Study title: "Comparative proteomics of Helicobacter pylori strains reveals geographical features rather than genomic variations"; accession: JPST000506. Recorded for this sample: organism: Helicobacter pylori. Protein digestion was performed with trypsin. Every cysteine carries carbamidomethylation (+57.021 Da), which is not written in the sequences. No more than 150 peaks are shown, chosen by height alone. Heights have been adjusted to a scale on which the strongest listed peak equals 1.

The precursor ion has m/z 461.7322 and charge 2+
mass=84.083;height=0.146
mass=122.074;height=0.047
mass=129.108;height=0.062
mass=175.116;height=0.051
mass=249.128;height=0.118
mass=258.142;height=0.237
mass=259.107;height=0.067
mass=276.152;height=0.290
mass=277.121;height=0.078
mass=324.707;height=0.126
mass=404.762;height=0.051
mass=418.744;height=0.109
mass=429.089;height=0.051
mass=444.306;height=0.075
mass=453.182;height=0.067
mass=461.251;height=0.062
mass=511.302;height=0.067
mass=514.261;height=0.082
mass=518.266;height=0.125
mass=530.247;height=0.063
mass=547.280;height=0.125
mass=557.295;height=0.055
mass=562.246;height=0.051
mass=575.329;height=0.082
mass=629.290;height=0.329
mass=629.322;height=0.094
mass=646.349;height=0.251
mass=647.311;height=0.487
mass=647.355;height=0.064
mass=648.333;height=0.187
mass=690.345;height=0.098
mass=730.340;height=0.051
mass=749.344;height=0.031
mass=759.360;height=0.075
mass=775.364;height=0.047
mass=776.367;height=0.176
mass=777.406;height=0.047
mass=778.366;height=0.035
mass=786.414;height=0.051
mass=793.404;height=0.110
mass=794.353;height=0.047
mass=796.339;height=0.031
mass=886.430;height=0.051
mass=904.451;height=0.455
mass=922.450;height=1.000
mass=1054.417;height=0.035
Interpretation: EFVRDEK (prob. 0.50)
Neutral mass: 921.450 Da
Peaks accounted for:
a2: 249.13
y2-H2O: 258.14
b2-H2O: 259.11
y2: 276.15
b2: 277.12
internal-FVRD: 518.27
y4-NH3: 530.25
y4: 547.28
b5-H2O: 629.29
y5-NH3: 629.32
y5: 646.35
b5: 647.31
y5 isotope: 647.36
b6: 776.37
y6: 793.40